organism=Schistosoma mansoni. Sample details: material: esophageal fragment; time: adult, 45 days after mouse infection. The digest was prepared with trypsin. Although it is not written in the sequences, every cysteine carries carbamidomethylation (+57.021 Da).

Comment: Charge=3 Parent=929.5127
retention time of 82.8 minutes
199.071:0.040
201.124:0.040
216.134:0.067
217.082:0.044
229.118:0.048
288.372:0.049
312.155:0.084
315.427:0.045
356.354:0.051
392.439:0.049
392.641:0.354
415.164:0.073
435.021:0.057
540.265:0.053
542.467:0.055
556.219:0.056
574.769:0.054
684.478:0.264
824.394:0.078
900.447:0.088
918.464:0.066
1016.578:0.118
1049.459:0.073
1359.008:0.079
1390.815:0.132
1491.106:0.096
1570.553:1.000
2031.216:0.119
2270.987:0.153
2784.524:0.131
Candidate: (-17.03)-QVLDTSKYWYLPGISRPDVIALLR
P(correct): 60%
Could also be: none close
Fragment ions: b5 = 540.265 | y6 = 684.478 | b8-18 = 900.447 | b8 = 918.464 | y17^2 = 1016.578